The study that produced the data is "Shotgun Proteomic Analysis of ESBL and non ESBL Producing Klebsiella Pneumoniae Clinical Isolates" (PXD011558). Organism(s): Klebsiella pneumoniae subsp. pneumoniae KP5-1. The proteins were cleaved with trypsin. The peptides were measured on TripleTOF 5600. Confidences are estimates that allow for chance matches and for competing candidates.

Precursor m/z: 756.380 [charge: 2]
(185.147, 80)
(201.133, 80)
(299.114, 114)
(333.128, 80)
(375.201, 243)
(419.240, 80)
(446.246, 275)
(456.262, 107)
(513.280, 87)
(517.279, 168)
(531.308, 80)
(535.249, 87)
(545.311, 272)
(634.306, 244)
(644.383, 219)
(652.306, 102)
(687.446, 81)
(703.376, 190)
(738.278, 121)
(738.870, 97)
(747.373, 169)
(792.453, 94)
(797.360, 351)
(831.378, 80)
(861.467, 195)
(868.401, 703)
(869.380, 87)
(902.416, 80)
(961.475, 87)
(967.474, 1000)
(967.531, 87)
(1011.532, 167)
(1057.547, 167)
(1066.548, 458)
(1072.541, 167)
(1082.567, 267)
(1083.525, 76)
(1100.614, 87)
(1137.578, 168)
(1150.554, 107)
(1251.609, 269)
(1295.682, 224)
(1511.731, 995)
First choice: IFNAVVAYGC[+57.0215]ELR, 0.99
Modifications: carbamidomethylation on C10
Monoisotopic mass: 1510.7602 Da
Matched intensity: 51%
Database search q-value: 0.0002
Observed mass: 1510.745 Da
Order not shown by the fragments: I1-F2, G9-R13
Annotated peaks: [(375.20, "b3"), (446.25, "b4"), (545.31, "b5"), (634.31, "y5"), (644.38, "b6"), (747.37, "precursor-H2O++"), (797.36, "y6"), (861.47, "b8-NH3"), (868.40, "y7"), (967.47, "y8"), (1066.55, "y9"), (1137.58, "y10"), (1251.61, "y11")]